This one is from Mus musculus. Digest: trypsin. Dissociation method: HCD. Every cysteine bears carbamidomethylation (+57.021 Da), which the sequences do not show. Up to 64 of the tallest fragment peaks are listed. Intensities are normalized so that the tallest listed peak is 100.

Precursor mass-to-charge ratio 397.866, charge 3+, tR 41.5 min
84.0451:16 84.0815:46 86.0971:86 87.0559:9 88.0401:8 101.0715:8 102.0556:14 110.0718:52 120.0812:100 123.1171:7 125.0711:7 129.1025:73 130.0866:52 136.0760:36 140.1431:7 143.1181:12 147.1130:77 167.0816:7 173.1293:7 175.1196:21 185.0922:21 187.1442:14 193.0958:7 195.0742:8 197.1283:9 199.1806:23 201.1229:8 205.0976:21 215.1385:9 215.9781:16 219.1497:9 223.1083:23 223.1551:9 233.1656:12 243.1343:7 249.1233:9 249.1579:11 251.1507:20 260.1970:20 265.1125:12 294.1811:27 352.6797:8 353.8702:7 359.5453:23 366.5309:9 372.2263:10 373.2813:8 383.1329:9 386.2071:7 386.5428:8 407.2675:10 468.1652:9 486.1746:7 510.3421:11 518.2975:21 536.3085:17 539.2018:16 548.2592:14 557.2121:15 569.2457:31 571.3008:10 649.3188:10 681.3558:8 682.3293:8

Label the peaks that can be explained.
147.1130 [y1], 294.1811 [y2], 407.2675 [y3], 536.3085 [y4], 486.1746 [b4], 557.2121 [b5], 129.1025 [y1-H2O], 130.0866 [y1-NH3], 518.2975 [y4-H2O], 468.1652 [b4-H2O], 539.2018 [b5-H2O], 215.1385 [internal EL-CO], 243.1343 [internal EL], 84.0451 [imm(E-H2O)], 84.0815 [imm(K-NH3)], 86.0971 [imm(L/I)], 102.0556 [imm(E)], 110.0718 [imm(H)], 120.0812 [imm(F)]

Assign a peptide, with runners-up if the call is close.
SCHTAVELFK
P(correct): 0.99

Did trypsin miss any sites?
The peptide contains none.

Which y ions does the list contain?
y1, y2, y3 and y4.

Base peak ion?
The peak at m/z 120.0812 is imm(F): the immonium ion of phenylalanine.

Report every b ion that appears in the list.
b4 and b5.